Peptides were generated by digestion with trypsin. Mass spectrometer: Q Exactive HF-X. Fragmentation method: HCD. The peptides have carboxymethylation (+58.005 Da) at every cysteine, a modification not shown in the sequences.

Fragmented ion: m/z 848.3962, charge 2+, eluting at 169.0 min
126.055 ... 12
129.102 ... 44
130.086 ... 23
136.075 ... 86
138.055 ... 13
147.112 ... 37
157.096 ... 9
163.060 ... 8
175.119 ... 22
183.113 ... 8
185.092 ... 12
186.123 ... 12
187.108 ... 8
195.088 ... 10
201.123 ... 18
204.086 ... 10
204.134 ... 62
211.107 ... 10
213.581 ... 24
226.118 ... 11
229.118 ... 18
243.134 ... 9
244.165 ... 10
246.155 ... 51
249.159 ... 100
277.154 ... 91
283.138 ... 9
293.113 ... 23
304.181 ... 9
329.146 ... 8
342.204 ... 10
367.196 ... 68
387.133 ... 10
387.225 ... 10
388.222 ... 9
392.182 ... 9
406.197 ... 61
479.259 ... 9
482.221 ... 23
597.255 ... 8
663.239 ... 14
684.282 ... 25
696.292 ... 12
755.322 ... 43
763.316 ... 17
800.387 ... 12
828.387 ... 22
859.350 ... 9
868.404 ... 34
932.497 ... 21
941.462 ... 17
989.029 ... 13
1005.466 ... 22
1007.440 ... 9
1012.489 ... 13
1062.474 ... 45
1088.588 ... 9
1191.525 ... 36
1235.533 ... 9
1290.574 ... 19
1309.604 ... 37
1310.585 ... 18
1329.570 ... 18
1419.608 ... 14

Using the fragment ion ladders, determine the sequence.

Precursor at m/z 848.3962 and 2+, hence neutral mass 1694.778 Da.

y-ion ladder, read starting at the C-terminus, from H2O plus a proton (19.018):
y1 147.112: +128.094 = K
y2 204.134: +57.022 = G
y3 367.196: +163.062 = Y
y4 482.221: +115.025 = D
y5 597.255: +115.034 = D
y6 684.282: +87.027 = S
y7 755.322: +71.040 = A
y8 868.404: +113.082 = L/I
y9 1005.466: +137.062 = H
y10 1062.474: +57.008 = G
y11 1191.525: +129.051 = E
y12 1290.574: +99.049 = V
Gap from the last y ion to MH+: 405.21 = a stretch that the mass alone does not identify

b series, reading in from the N-terminus, initial value a proton (1.007):
b2 277.154: +276.147 = a gap, perhaps L/I + Y
b3 406.197: +129.043 = E
b? 828.387: +422.190 = a stretch that the mass alone does not identify
b? 941.462: +113.075 = L/I

The steps fix {276.147}EVEGHLASDDYGK, where a mass stands for residues that they leave open. L stands for leucine or isoleucine, which have the same mass.

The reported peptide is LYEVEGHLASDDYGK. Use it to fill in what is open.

LY weighs 276.147, for the gap of 276.147.
The whole peptide comes to 1694.779 Da, against 1694.778 measured.

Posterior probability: 99%
Annotated peaks: {"129.10": "y1-H2O", "130.09": "y1-NH3", "136.08": "Y immonium", "147.11": "y1", "186.12": "y2-H2O", "187.11": "y2-NH3", "195.09": "int(GH)", "201.12": "int(EV-CO)", "204.13": "y2", "211.11": "int(EV-H2O)", "229.12": "int(EV)", "249.16": "a2", "277.15": "b2", "293.11": "int(YE)", "367.20": "y3", "392.18": "int(YEV)", "406.20": "b3", "482.22": "y4", "597.26": "y5", "684.28": "y6", "755.32": "y7", "800.39": "a7", "828.39": "b7", "868.40": "y8", "941.46": "b8", "1005.47": "y9", "1062.47": "y10", "1191.53": "y11", "1290.57": "y12"}